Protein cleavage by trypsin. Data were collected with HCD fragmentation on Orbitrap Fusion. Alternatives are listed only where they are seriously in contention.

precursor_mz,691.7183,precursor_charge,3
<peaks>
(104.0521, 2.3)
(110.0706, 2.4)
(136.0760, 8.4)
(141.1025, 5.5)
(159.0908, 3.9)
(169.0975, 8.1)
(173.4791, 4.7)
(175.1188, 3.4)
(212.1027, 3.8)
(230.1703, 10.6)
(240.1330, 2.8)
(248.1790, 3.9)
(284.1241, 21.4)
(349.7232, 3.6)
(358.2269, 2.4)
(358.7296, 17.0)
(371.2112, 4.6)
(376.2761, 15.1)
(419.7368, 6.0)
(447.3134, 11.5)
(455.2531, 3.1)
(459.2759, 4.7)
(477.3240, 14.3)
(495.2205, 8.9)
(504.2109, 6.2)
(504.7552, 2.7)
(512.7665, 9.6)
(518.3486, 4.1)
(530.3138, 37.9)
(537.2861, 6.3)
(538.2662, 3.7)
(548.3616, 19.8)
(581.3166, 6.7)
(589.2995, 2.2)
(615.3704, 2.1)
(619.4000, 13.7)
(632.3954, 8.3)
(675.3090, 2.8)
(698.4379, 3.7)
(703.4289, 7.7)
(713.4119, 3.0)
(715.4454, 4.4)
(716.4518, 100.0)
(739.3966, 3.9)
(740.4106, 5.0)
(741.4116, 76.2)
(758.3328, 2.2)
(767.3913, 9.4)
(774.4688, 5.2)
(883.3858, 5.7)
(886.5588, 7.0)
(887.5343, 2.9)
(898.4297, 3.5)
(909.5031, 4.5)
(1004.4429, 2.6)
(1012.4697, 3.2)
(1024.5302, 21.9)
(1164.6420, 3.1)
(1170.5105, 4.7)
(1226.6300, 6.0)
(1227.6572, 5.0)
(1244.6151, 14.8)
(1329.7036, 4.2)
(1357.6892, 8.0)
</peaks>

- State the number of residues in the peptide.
  Residues: 17.

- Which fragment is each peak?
  - 376.2761: y1 +K(+229.16)
- 477.3240: y2 +T
- 548.3616: y3 +A
- 619.4000: y4 +A
- 716.4518: y5 +P
- 358.7296: y5++
- 886.5588: y7 +GL
- 1164.6420: y9 +DY
- 459.2759: b3 +(+229.16)-GTA
- 530.3138: b4 +A
- 741.4116: b6 +PN
- 909.5031: b8 +PA
- 1024.5302: b9 +D
- 1244.6151: b11 +YG
- 1357.6892: b12 +L
- 698.4379: y5-H2O
- 349.7232: y5-H2O++
- 713.4119: a6
- 1329.7036: a12
- 141.1025: int. AP-CO
- 169.0975: int. AP
- 212.1027: int. PN
- 240.1330: int. AAP
- 284.1241: int. PAD
- 495.2205: int. PNPAD
- 504.2109: int. PADYG
- 136.0760: imm(Y)
- 230.1703: cleaved tag

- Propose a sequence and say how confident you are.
  1. (+229.16)-GTAAPNPADYGLPAATK(+229.16) - 99%

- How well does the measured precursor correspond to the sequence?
  The theoretical value, m/z 691.7175, yields a relative error of +1.1 ppm.

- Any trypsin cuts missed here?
  There are none.